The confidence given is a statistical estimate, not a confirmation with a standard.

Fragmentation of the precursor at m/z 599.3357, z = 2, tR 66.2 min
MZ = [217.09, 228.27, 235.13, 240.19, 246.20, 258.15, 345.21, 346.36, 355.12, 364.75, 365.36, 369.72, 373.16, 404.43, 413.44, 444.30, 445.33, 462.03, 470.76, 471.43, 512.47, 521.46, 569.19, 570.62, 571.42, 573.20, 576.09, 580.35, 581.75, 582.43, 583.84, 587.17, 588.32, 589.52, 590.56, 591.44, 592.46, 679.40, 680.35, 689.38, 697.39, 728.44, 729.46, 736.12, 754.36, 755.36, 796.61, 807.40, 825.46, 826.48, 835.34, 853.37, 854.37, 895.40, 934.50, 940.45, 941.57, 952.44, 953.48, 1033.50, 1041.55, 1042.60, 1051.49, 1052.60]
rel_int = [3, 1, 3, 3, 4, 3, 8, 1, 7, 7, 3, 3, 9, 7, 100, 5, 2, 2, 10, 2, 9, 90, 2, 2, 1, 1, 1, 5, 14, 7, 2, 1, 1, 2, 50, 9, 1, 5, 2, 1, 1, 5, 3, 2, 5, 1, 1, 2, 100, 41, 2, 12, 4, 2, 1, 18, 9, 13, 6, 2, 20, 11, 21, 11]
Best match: GVTDPHFVVVK [0.99]
PTMs: none
Formula: C56H88N14O15
Calculated monoisotopic mass: 1196.6554 Da
Intensity explained: 86%
Bond coverage: 8 of 10
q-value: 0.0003
Precursor neutral mass: 1196.657 Da
What each peak is: 240.19 -> b3-H2O, 246.20 -> y2, 258.15 -> b3, 345.21 -> y3, 355.12 -> b4-H2O, 364.75 -> y6^2, 373.16 -> b4, 413.44 -> y7^2, 444.30 -> y4, 445.33 -> y4+i, 470.76 -> y8^2, 512.47 -> y9-H2O^2, 521.46 -> y9^2, 590.56 -> parent-H2O^2, 728.44 -> y6, 729.46 -> y6+i, 754.36 -> b7, 755.36 -> b7+i, 807.40 -> y7-H2O, 825.46 -> y7, 826.48 -> y7+i, 853.37 -> b8, 854.37 -> b8+i, 940.45 -> y8, 941.57 -> y8+i, 952.44 -> b9, 953.48 -> b9+i, 1041.55 -> y9, 1042.60 -> y9+i, 1051.49 -> b10, 1052.60 -> b10+i

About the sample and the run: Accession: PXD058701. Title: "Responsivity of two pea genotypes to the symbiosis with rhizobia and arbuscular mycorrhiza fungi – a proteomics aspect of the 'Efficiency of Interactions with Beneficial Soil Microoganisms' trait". The sample analysed here came from Lathyrus oleraceus. Experimental condition: strain: k-3358 (low responsive); material: root; treatment: non-inoculated control; time: 4 weeks growth; medium: non-sterile soil. Digestion protease: trypsin. Fragmentation: CID; instrument: LTQ Orbitrap. Low-resolution MS/MS; allow 0.5 m/z on fragment masses.